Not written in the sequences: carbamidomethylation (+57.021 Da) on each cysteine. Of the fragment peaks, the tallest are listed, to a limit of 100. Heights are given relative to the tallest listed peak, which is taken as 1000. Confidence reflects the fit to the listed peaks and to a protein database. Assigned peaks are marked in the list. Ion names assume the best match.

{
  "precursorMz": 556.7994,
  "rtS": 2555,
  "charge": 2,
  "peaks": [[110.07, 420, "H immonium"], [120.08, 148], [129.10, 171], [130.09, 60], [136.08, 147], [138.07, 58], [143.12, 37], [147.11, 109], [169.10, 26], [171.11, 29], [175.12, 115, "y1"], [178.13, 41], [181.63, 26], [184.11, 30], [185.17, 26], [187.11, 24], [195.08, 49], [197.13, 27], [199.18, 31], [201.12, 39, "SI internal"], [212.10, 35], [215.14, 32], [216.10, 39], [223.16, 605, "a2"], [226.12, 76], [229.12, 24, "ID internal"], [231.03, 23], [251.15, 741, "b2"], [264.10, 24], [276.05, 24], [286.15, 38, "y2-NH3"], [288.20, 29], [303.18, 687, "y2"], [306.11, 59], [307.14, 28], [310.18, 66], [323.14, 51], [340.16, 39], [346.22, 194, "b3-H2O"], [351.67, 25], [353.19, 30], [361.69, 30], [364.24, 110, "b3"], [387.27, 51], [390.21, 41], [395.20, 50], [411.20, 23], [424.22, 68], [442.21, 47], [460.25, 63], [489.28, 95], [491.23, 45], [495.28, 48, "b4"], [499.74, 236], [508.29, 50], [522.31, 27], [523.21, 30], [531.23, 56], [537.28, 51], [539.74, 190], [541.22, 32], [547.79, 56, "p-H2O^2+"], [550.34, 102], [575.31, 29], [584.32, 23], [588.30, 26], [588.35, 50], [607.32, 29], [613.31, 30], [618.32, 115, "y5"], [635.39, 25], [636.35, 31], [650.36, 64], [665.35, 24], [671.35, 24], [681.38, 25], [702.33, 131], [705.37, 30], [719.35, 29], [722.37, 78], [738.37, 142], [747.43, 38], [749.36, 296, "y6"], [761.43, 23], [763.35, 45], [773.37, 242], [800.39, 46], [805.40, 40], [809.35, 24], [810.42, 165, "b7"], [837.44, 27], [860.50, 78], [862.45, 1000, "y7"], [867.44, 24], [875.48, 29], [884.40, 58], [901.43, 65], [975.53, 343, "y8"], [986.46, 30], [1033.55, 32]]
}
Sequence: HLLMSIDQR
Estimated probability: 99%
Mods: none
Chemical formula: C47H81N15O14S
Monoisotopic mass: 1111.5808 Da
Share of listed intensity explained: 53%
Cleavages seen: 6 of 8
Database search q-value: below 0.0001
Taxon: Cricetulus griseus
Probable second peptide in the scan: PGHLQEGFGCVVTNR (3+), giving y3 390.21, y4 489.28, y5 588.35, b7 719.35, y7 805.40

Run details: Taxonomy: Cricetulus griseus. The sample: strain: CHO-K1GS (non-antibody producing); material: cell pellet; medium: CD FortiCHO with 4 mM L-glutamine; treatment: cycloheximide before harvest; dose: 100 µg/ml for 5 min; time: 96 h (exponential phase). Digest: trypsin. MS/MS on Orbitrap Eclipse, fragmentation by HCD.